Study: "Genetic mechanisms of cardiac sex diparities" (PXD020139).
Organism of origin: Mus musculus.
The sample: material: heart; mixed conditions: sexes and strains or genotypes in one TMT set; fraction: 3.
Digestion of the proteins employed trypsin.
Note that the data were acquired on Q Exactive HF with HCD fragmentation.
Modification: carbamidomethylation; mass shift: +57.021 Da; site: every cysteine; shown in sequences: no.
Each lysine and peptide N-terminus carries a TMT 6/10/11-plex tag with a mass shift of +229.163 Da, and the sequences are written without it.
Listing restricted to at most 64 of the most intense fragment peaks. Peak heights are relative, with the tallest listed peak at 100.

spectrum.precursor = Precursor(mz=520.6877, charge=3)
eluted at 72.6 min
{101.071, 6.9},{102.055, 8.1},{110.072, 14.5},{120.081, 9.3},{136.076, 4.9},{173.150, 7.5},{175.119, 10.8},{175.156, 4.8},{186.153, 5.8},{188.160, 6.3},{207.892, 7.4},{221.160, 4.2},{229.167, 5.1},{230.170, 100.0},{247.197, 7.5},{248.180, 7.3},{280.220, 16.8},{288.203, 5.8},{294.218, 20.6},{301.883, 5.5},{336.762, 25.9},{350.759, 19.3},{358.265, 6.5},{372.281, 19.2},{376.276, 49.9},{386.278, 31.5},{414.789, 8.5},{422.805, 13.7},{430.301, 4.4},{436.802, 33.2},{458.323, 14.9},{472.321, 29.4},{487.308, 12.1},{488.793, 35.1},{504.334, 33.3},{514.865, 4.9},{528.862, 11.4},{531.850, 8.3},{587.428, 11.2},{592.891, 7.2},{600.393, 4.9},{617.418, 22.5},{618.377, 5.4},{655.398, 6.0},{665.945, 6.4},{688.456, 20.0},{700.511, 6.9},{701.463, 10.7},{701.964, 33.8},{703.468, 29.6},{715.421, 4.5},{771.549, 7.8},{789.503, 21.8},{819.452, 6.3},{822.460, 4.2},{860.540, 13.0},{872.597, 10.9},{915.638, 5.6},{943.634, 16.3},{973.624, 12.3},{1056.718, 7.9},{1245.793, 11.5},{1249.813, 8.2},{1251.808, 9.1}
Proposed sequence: KAAITLQK
Estimated probability: 0.50
Runners-up: KAIATLQK (0.40)
These differ by one swap of neighbours.
Observed mass: 1559.041 Da
Peak labels for the leading candidate:
101.07 → Imm-Q
230.17 → tag ion
294.22 → b1^2
358.27 → y1-18
376.28 → y1
472.32 → b5^2
504.33 → y2
528.86 → b6^2
587.43 → b1
592.89 → b7^2
600.39 → y3-17
617.42 → y3
915.64 → a5
943.63 → b5
973.62 → y7
1056.72 → b6